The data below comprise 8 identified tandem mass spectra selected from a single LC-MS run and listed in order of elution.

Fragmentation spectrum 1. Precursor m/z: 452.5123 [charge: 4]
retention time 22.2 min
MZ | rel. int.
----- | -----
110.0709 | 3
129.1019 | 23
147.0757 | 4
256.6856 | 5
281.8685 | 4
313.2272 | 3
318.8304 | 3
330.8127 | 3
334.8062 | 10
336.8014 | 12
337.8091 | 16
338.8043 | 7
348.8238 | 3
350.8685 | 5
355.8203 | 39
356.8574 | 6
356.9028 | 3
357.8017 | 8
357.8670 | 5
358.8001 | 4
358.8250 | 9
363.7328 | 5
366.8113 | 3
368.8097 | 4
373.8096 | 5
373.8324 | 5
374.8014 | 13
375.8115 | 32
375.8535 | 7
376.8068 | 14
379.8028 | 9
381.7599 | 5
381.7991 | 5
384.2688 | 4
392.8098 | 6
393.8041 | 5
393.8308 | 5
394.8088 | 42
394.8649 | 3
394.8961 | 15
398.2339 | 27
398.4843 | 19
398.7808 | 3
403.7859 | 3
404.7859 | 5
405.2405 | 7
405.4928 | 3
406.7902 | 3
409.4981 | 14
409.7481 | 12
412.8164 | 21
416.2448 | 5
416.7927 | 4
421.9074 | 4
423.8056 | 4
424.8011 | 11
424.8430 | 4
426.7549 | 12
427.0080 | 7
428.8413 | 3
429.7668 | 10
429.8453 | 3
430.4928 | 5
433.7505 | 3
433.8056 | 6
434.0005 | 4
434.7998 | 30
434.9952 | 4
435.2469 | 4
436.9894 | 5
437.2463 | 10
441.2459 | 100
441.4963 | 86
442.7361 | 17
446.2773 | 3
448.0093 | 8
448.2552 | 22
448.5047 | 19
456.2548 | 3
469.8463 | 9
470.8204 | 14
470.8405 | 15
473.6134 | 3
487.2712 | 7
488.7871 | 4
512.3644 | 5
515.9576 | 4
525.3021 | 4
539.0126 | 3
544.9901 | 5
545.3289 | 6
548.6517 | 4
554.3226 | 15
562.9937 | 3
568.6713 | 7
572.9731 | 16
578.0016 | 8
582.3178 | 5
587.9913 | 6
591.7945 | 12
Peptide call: RVKKIHENEKRLEAG
Probability: 0.90
Calculated monoisotopic mass: 1806.0224 Da | Bond coverage: 8 of 14 | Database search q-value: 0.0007 | Measured neutral mass: 1806.020 Da | Residues the ladder does not order: R1-K3, N8-R11, L12-E13
Peak annotations:
ion	m/z
y(2)	147.0757
y(10)²⁺	591.7945
y(10)³⁺	394.8649
b(3)	384.2688
b(4)	512.3644
b(4)²⁺	256.6856
b(5)²⁺	313.2272
b(6)²⁺	381.7599
b(7)²⁺	446.2773
b(11)³⁺	473.6134
b(13)³⁺	554.3226
b(14)³⁺	578.0016
parent-H2O⁴⁺	448.0093
parent-NH3⁴⁺	448.2552
imm H	110.0709
parent-NH3⁴⁺ 13C	448.5047

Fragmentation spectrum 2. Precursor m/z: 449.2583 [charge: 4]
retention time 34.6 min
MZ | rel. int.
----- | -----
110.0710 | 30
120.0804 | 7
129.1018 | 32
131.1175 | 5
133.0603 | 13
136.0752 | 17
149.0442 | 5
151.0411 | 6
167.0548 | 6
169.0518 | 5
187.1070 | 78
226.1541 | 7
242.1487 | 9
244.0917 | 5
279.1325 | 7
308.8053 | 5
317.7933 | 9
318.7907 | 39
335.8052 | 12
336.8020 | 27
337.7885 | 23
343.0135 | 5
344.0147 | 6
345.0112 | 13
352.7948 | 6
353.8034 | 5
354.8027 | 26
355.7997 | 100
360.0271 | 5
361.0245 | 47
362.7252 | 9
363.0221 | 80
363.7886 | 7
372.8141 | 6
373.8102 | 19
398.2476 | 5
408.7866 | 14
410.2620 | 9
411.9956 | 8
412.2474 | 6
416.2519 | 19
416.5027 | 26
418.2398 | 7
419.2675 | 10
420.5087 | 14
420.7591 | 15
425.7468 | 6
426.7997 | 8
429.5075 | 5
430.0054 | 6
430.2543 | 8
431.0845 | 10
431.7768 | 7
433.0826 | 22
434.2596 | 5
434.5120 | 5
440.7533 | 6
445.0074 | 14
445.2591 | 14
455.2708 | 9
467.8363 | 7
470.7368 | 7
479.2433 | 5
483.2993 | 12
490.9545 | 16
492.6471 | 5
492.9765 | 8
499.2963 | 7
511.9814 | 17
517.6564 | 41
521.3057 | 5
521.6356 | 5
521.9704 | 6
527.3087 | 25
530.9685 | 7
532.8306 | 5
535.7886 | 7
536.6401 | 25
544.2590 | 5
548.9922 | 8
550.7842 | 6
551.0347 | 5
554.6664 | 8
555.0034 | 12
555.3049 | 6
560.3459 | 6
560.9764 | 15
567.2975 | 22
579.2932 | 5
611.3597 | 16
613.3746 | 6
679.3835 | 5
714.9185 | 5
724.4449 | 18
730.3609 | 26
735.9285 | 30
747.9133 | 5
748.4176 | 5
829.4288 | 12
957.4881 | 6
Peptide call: IQRTPKIQVYSRHPA
Probability: 0.99
Calculated monoisotopic mass: 1793.0060 Da | Bond coverage: 11 of 14 | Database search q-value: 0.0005 | Measured neutral mass: 1793.004 Da | Residues the ladder does not order: P5-K6, S11-R12, P14-A15
Peak annotations:
ion	m/z
y(2)	187.1070
y(5)	567.2975
y(6)	730.3609
y(7)	829.4288
y(8)	957.4881
y(8)²⁺	479.2433
y(9)²⁺	535.7886
y(14)³⁺	560.9764
b(2)	242.1487
b(3)	398.2476
b(4)	499.2963
b(6)	724.4449
b(6)²⁺	362.7252
b(7)²⁺	419.2675
b(8)²⁺	483.2993
b(9)²⁺	532.8306
b(12)²⁺	735.9285
b(12)³⁺	490.9545
b(13)³⁺	536.6401
y(8)-NH3²⁺	470.7368
b(7)-H2O²⁺	410.2620
internal YSRH	544.2590
imm H	110.0710
imm Y	136.0752

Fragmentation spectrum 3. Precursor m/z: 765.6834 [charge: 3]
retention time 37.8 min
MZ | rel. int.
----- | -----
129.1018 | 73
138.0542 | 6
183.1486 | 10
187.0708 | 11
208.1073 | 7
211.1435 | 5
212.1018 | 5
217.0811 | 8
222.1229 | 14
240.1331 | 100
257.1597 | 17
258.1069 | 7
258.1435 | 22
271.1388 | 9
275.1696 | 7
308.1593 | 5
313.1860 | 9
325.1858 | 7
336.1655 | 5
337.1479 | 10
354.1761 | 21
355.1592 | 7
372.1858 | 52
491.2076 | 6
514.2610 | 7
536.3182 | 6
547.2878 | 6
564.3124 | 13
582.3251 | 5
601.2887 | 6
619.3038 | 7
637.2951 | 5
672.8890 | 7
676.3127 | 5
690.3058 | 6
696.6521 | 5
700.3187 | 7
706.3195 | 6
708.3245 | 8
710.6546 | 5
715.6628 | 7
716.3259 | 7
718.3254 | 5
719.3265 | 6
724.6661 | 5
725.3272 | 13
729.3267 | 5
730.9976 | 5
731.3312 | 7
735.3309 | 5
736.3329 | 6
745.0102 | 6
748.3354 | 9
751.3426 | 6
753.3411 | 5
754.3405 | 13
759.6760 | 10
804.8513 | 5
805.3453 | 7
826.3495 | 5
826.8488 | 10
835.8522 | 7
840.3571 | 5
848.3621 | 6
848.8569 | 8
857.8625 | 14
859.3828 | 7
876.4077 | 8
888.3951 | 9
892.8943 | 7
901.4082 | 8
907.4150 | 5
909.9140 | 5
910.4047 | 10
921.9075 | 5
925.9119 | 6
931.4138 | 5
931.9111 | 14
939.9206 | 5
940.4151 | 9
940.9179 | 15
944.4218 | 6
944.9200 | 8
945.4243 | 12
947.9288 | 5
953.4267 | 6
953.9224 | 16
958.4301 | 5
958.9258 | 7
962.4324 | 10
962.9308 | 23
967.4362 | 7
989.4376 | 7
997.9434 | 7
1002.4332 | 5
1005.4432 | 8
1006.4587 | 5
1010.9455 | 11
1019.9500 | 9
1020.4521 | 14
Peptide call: KEPRAGSCETSFTEDREPQE-[Amidated]
Probability: 0.90
Calculated monoisotopic mass: 2294.0233 Da | Bond coverage: 7 of 19 | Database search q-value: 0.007 | Measured neutral mass: 2294.028 Da | Residues the ladder does not order: K1-E2, P3-A5, G6-E9, T10-F12, E14-E17, Q19-E20
Peak annotations:
ion	m/z
y(3)	372.1858
y(7)	901.4082
y(8)	1002.4332
b(2)	258.1435
b(5)	582.3251
b(9)	958.4301
b(17)²⁺	962.4324
b(18)²⁺	1010.9455
y(2)-NH3	258.1069
y(3)-H2O	354.1761
y(3)-NH3	355.1592
y(6)-H2O	754.3405
y(15)-H2O²⁺	848.3621
y(15)-NH3²⁺	848.8569
b(2)-H2O	240.1331
b(5)-H2O	564.3124
b(9)-H2O	940.4151
b(14)-H2O²⁺	753.3411
b(17)-H2O²⁺	953.4267
b(17)-NH3²⁺	953.9224
parent-H2O³⁺	759.6760

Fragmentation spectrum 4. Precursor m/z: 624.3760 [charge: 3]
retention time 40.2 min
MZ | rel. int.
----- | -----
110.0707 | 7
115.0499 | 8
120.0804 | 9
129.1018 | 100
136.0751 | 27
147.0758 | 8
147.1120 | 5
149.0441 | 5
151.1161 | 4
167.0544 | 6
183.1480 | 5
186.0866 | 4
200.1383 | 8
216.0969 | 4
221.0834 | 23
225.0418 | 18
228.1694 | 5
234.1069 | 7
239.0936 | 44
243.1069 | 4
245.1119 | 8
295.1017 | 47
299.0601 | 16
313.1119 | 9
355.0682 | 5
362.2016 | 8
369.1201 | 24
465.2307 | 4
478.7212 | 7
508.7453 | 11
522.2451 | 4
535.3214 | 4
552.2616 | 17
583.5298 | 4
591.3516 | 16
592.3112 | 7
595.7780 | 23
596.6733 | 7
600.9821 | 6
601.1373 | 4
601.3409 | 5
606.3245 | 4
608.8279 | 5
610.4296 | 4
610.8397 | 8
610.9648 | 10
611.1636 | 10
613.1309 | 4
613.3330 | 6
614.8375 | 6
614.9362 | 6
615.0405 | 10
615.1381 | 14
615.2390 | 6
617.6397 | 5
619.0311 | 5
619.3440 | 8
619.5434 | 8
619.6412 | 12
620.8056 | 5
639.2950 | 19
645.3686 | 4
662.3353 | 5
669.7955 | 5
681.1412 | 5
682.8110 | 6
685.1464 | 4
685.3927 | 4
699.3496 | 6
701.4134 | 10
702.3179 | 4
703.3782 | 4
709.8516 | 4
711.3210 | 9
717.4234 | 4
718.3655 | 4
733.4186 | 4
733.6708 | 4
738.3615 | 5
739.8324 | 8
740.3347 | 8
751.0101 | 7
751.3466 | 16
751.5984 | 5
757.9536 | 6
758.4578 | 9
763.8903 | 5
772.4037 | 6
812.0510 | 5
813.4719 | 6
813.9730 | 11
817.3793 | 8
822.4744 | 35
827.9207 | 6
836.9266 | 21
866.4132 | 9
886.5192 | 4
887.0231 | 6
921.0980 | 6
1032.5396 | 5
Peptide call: VKELIKKWEKQVSQK
Probability: 0.90
Calculated monoisotopic mass: 1870.1040 Da | Bond coverage: 8 of 14 | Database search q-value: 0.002 | Measured neutral mass: 1870.106 Da | Residues the ladder does not order: I5-K7, W8-E9, K10-V12, S13-Q14
Peak annotations:
ion	m/z
y(1)	147.1120
y(3)	362.2016
y(6)	717.4234
y(8)	1032.5396
y(11)²⁺	701.4134
y(12)²⁺	757.9536
y(13)²⁺	822.4744
y(14)²⁺	886.5192
y(14)³⁺	591.3516
b(2)	228.1694
y(1)-H2O	129.1018
y(13)-H2O²⁺	813.4719
y(12)²⁺ 13C	758.4578
y(13)-H2O²⁺ 13C	813.9730
y(14)²⁺ 13C	887.0231

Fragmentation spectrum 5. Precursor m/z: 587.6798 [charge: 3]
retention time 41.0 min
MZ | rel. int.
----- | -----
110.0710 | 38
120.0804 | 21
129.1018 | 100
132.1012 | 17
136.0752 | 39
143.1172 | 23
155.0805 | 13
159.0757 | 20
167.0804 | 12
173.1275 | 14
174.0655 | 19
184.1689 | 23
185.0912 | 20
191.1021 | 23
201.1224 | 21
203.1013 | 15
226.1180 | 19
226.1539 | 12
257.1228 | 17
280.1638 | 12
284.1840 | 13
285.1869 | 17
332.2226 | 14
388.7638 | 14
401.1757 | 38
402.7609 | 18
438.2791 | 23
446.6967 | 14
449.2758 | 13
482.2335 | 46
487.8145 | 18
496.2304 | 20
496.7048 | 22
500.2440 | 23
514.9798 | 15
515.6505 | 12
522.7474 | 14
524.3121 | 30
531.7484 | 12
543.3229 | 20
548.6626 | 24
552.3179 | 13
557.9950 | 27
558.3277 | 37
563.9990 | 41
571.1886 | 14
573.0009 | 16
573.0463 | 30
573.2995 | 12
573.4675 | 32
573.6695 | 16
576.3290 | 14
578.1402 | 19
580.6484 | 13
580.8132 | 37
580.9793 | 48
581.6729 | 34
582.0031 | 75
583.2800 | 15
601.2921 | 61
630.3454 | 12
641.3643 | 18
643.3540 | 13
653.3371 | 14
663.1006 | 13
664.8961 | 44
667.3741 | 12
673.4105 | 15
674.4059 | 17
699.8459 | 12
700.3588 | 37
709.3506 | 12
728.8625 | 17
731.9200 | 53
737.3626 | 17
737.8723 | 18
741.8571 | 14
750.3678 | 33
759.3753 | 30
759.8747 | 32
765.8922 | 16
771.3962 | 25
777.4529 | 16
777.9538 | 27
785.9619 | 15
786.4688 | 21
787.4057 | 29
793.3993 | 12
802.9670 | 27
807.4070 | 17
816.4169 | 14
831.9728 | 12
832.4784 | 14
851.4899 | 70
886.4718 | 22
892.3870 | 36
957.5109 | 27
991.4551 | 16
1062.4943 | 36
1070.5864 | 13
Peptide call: RPRAPIIAVTRNPQTA
Probability: 0.90
Calculated monoisotopic mass: 1760.0169 Da | Bond coverage: 7 of 15 | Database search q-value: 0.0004 | Measured neutral mass: 1760.018 Da | Residues the ladder does not order: P2-I6, T10-N12, P13-Q14, T15-A16
Peak annotations:
ion	m/z
y(2)	191.1021
y(7)	787.4057
y(8)	886.4718
y(9)	957.5109
y(10)	1070.5864
y(15)²⁺	802.9670
b(7)²⁺	402.7609
b(8)²⁺	438.2791
b(9)²⁺	487.8145
b(12)²⁺	673.4105
b(14)²⁺	785.9619
y(13)-H2O²⁺	667.3741
b(6)-NH3	674.4059
b(12)-NH3²⁺	664.8961
b(14)-NH3²⁺	777.4529
parent-H2O³⁺	581.6729
parent-NH3³⁺	582.0031
b(14)-NH3²⁺ 13C	777.9538
b(14)²⁺ 13C	786.4688
Likely also present: TGENYRGNVAVTVSGHT (3+), giving b(2) 159.0757, y(2) 257.1228, y(4) 401.1757, y(5) 500.2440, y(6) 601.2921, y(7) 700.3588, y(8) 771.3962, b(8) 892.3870, b(9) 991.4551, b(10) 1062.4943

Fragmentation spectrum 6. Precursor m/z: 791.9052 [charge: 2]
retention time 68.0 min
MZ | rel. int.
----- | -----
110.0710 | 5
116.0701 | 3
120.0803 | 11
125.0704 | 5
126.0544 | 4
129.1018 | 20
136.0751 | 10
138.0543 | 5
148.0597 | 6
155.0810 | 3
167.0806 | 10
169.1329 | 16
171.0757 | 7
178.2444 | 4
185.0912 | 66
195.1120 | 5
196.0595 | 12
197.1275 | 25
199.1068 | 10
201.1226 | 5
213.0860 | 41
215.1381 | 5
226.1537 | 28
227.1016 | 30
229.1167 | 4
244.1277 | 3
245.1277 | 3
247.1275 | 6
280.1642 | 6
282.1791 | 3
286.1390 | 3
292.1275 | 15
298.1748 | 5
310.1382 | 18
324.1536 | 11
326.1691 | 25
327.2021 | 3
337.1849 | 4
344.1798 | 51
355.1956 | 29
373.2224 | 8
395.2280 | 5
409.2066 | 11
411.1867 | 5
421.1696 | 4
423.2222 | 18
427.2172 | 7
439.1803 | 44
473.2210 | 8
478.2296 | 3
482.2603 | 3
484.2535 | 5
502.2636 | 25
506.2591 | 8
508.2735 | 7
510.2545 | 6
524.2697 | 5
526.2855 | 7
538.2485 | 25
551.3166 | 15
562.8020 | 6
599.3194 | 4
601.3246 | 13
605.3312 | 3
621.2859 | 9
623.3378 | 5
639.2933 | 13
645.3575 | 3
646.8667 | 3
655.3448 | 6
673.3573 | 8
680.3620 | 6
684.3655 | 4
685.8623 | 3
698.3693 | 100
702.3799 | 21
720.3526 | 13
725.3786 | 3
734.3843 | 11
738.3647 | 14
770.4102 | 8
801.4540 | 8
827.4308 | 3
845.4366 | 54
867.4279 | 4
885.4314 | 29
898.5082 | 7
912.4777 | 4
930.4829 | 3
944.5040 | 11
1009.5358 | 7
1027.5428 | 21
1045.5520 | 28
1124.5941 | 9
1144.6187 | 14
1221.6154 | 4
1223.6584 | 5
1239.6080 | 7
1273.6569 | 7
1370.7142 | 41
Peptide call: DPPEVTVFPKEPVE
Probability: 0.99
Calculated monoisotopic mass: 1581.7926 Da | Bond coverage: 12 of 13 | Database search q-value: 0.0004 | Measured neutral mass: 1581.796 Da | Residues the ladder does not order: P9-K10
Peak annotations:
ion	m/z
y(1)	148.0597
y(2)	247.1275
y(3)	344.1798
y(4)	473.2210
y(6)	698.3693
y(7)	845.4366
y(7)²⁺	423.2222
y(8)	944.5040
y(9)	1045.5520
y(10)	1144.6187
y(11)	1273.6569
y(12)	1370.7142
y(12)²⁺	685.8623
y(13)²⁺	734.3843
b(2)	213.0860
b(3)	310.1382
b(4)	439.1803
b(5)	538.2485
b(6)	639.2933
b(7)	738.3647
b(8)	885.4314
y(2)-H2O	229.1167
y(3)-H2O	326.1691
y(6)-H2O	680.3620
y(7)-H2O	827.4308
y(9)-H2O	1027.5428
y(13)-H2O²⁺	725.3786
b(3)-H2O	292.1275
b(4)-H2O	421.1696
b(6)-H2O	621.2859
b(7)-H2O	720.3526
b(8)-H2O	867.4279
b(11)-H2O	1221.6154
a(2)	185.0912
a(4)	411.1867
a(5)	510.2545
internal PV-CO	169.1329
internal PP	195.1120
internal PV	197.1275
internal PE-CO	199.1068
internal VT	201.1226
internal PK	226.1537
internal PE	227.1016
internal FP	245.1277
internal PPE	324.1536
internal PKE-H2O	337.1849
internal PKE	355.1956
internal FPK	373.2224
internal PEVT	427.2172
internal FPKE	502.2636
internal PPEVT	524.2697
internal PEVTV	526.2855
internal PKEPV	551.3166
internal PPEVTV	623.3378
internal PEVTVF	673.3573
imm F	120.0803

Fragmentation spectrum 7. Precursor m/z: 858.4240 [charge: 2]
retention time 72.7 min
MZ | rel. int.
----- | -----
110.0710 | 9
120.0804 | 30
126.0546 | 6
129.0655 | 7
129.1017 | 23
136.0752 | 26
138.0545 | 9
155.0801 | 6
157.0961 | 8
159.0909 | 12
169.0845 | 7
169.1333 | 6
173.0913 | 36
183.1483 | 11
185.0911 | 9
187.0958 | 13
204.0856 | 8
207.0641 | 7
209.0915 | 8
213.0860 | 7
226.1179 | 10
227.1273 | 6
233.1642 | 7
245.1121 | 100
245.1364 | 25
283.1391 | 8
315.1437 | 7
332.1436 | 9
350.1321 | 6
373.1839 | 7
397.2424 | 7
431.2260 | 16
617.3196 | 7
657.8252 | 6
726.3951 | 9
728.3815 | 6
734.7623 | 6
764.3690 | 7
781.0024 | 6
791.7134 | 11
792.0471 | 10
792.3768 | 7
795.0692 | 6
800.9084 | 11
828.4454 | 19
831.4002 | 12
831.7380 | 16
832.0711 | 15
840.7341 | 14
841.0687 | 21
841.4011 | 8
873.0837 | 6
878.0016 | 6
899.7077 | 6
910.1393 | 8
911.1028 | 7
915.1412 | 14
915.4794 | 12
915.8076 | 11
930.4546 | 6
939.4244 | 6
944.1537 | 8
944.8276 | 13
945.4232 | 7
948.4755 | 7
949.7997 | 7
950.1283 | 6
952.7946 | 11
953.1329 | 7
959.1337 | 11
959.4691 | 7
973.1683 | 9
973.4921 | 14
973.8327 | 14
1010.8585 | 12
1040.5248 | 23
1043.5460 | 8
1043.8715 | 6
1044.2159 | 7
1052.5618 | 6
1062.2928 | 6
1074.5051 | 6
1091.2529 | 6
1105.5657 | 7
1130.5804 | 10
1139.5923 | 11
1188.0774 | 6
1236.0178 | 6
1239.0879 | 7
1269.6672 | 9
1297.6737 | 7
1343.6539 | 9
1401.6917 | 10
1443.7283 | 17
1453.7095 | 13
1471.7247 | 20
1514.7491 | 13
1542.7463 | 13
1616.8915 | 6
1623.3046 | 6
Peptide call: WQPRFLPDVSASSPE
Probability: 0.99
Calculated monoisotopic mass: 1714.8315 Da | Bond coverage: 6 of 14 | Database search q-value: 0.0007 | Measured neutral mass: 1714.833 Da | Residues the ladder does not order: W1-Q2, P3-L6, P7-D8, S10-S12, P14-E15
Peak annotations:
ion	m/z
y(2)	245.1121
y(3)	332.1436
y(13)	1401.6917
b(2)	315.1437
b(6)	828.4454
b(8)	1040.5248
b(9)	1139.5923
b(13)	1471.7247
b(13)-H2O	1453.7095
a(13)	1443.7283
imm F	120.0804
imm W	159.0909

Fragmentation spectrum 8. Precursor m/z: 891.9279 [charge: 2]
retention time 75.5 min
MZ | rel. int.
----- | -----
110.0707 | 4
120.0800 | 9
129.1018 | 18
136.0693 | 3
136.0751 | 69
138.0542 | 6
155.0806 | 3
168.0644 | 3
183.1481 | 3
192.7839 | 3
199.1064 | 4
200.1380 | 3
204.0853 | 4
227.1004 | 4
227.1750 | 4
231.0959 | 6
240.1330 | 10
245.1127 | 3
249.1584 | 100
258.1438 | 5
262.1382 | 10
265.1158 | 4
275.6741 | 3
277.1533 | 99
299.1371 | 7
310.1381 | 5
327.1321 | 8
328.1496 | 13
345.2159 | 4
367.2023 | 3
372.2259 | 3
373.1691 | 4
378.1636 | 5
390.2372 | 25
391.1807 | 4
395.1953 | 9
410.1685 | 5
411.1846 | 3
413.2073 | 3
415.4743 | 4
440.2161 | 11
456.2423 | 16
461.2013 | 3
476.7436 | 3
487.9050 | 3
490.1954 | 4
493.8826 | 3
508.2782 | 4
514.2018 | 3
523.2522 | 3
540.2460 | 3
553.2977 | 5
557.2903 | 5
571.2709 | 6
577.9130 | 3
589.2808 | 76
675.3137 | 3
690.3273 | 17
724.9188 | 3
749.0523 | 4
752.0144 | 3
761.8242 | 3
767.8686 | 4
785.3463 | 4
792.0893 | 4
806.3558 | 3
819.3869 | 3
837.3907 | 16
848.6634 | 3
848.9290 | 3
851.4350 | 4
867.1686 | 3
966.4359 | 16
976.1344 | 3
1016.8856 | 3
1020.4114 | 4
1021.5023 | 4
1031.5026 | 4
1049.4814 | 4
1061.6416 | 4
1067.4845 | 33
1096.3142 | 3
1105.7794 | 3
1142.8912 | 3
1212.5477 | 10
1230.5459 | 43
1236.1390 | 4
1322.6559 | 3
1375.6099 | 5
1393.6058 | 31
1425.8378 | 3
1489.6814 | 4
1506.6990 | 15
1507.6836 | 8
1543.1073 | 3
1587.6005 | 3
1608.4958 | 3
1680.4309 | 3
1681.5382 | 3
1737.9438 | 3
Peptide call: YLLYYTEFTPTEKD
Probability: 0.99
Calculated monoisotopic mass: 1781.8400 Da | Bond coverage: 10 of 13 | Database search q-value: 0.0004 | Measured neutral mass: 1781.841 Da | Residues the ladder does not order: Y1-L2, P10-T11, K13-D14
Peak annotations:
ion	m/z
y(2)	262.1382
y(3)	391.1807
y(5)	589.2808
y(6)	690.3273
y(7)	837.3907
y(8)	966.4359
y(9)	1067.4845
y(10)	1230.5459
y(11)	1393.6058
y(12)	1506.6990
b(2)	277.1533
b(3)	390.2372
b(4)	553.2977
y(2)-NH3	245.1127
y(3)-H2O	373.1691
y(5)-H2O	571.2709
y(7)-H2O	819.3869
y(9)-H2O	1049.4814
y(11)-H2O	1375.6099
b(3)-H2O	372.2259
a(2)	249.1584
internal TP	199.1064
internal LL	227.1750
internal TE	231.0959
internal EK-H2O	240.1330
internal EK	258.1438
internal YT	265.1158
internal YY-CO	299.1371
internal PTE-H2O	310.1381
internal YY	327.1321
internal PTE	328.1496
internal TEF	378.1636
internal LYY	440.2161
internal PTEK	456.2423
imm F	120.0800
imm Y	136.0751

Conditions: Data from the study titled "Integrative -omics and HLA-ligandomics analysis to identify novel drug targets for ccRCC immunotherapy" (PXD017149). The sample is from Homo sapiens. Experimental condition: material: tumor tissue; clinical group: clear cell renal cell carcinoma; extract: HLA class II peptides (Tü39 and L243 immunoprecipitation). No digest: the peptides were measured without adding a protease. Setup: LTQ Orbitrap, HCD.